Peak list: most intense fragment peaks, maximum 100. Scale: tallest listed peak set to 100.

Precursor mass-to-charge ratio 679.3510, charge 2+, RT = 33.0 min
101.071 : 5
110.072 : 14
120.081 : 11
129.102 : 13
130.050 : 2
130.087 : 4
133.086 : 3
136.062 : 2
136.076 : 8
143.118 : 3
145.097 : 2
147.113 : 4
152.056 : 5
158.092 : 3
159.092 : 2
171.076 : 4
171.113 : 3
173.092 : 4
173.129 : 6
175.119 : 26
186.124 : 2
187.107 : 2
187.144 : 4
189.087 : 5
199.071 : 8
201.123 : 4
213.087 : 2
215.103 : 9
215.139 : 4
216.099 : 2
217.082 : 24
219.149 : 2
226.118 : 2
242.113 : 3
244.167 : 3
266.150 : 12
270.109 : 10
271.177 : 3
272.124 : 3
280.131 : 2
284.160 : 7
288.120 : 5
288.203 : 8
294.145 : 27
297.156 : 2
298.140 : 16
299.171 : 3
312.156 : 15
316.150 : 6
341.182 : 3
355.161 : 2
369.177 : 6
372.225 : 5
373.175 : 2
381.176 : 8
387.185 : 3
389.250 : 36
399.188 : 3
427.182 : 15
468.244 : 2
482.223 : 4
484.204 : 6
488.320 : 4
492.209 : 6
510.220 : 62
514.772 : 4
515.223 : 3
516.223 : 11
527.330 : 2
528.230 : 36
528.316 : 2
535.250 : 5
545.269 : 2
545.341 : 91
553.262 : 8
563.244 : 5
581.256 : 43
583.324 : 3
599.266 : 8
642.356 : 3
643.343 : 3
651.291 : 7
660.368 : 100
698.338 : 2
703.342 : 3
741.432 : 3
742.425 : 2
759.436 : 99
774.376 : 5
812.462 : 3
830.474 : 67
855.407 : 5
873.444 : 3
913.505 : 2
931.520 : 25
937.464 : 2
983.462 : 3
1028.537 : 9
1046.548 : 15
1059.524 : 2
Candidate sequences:
#1 [-17.0265]-QTVDTAVDGVTIR [firm, 99%]
Molecular formula: C57H96N16O22
Calculated mass: 1356.6885 Da
Precursor mass error: -0.8 ppm
Cleavages seen: 11 of 12
Annotated peaks: y1 = 175.119, y2 = 288.203, y3 = 389.250, y4 = 488.320, y5 = 545.341, y6 = 660.368, y7 = 759.436, y8 = 830.474, y9 = 931.520, y10 = 1046.548, b2 = 213.087, b3 = 312.156, b4 = 427.182, b5 = 528.230, b6 = 599.266, b7 = 698.338, y1-NH3 = 158.092, y2-NH3 = 271.177, y3-NH3 = 372.225, y5-H2O = 527.330, y5-NH3 = 528.316, y6-H2O = 642.356, y6-NH3 = 643.343, y7-H2O = 741.432, y8-H2O = 812.462, y9-H2O = 913.505, y10-H2O = 1028.537, y10-H2O^2 = 514.772, b3-H2O = 294.145, b5-H2O = 510.220, b6-H2O = 581.256, a3 = 284.160, a4 = 399.188, internal AV-CO = 143.118, internal TA-CO = 145.097, internal AV = 171.113, internal TA = 173.092, internal TV-CO = 173.129, internal VD-CO = 187.107, internal TI-CO = 187.144, internal DT-CO = 189.087, internal DT-H2O = 199.071, internal TV = 201.123, internal VD = 215.103, internal TI = 215.139, internal DT = 217.082, internal DTA-H2O = 270.109, internal VDG = 272.124, internal DTA = 288.120, internal TVD-H2O = 298.140, internal TVD = 316.150, internal DGVT = 373.175, internal VDTA = 387.185, imm. Q = 101.071

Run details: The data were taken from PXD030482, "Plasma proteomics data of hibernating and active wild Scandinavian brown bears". In terms of species, the sample is from Ursus arctos arctos. Sample details: material: blood plasma (EDTA); extract: 50K MWCO filter permeate. The digestion used trypsin. Spectra were acquired by HCD fragmentation; the instrument was Q Exactive HF.